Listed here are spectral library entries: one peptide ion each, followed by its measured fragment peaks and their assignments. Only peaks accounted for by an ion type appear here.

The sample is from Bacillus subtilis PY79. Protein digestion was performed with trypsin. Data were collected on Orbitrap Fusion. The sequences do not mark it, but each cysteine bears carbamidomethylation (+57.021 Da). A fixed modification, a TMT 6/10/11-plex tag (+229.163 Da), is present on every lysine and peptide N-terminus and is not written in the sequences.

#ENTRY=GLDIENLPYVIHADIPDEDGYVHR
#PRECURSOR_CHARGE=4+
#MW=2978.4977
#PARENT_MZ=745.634
        mz       Int.        ion
   102.055         88 immonium E
   110.072        172 immonium H
   136.076        106 immonium Y
   175.119        168         y1
   209.104         70     int HA
   213.088         67     int PD
   230.171        106 intact tag
   233.129        158  int PY-CO
   251.151         62     int IH
   261.124        304     int PY
   295.152         40     y2-NH3
   312.179         83         y2
   322.188         40    int IHA
   324.131        156    int HAD
   360.193        290    int PYV
   400.277         64         b2
   411.247         81         y3
   437.216        167   int IHAD
   473.277         55   int LPYV
   515.304        898         b3
   574.312         45         y4
   600.394         38         a4
   610.336         73  int PYVIH
   614.308         38     y5-NH3
   628.389        488         b4
   631.333        672         y5
   681.374         56 int PYVIHA
   729.339         49     y6-NH3
   729.437        103         a5
   757.431        730         b5
   843.479        163         a6
   857.392         95     y7-H2O
   871.474        999         b6
   875.403        285         y7
   956.562         67         a7
   984.558        291         b7
   990.430        139         y8
  1069.472         54     y9-H2O
  1087.482        544         y9
  1200.566        180        y10
  1315.592        136        y11
  1386.629        181        y12
  1523.690        191        y13
  1779.949        125        b14
$$$$
Estimated confidence: 99%

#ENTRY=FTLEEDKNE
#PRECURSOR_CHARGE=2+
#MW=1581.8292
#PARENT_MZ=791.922
        mz       Int.        ion
   230.170        999 intact tag
   349.244        181         a1
   377.239        267         b1
   450.292         74         a2
   460.277         36     b2-H2O
   478.287        297         b2
   563.377         56         a3
   573.361         43     b3-H2O
   591.372        141         b3
   619.362        489         y3
   661.375         41     b7(2+)
   692.419         68         a4
   720.415        243         b4
   734.390        143         y4
   821.462         51         a5
   845.424         34     y5-H2O
   849.458        141         b5
   863.433        124         y5
   964.484        433         b6
   974.464         38     y6-H2O
   992.474        138         y6
  1105.558         85         y7
  1206.608        177         y8
$$$$
Estimated confidence: 99%

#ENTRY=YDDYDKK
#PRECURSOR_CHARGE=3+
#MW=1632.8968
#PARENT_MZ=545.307
        mz       Int.        ion
   136.076         78 immonium Y
   230.171        412 intact tag
   365.239         36         a1
   376.277        208         y1
   393.235         59         b1
   508.262        187         b2
   623.290        187         b3
   733.536        421         y2
   786.354         34         b4
   848.563         56         y3
   901.380        260         b5
  1011.636        226         y4
  1126.657        208         y5
  1241.677        128         y6
  1258.640         33         b6
  1633.903        999       prec
$$$$
Estimated confidence: 99%

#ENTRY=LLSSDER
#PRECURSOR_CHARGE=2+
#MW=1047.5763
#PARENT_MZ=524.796
        mz       Int.        ion
   102.055         49 immonium E
   158.092         74     y1-NH3
   175.119        356         y1
   230.170        639 intact tag
   286.151         57     y2-H2O
   287.135         77     y2-NH3
   304.162        999         y2
   315.260        134         a1
   343.255        270         b1
   401.178         28     y3-H2O
   419.189         35         y3
   428.344         27         a2
   456.339        159         b2
   543.371        112         b3
   602.409         39         a4
   612.393         32     b4-H2O
   630.404         66         b4
   706.339         58         y6
   727.422         29     b5-H2O
   745.431        556         b5
   874.470         49         b6
$$$$
Estimated confidence: 99%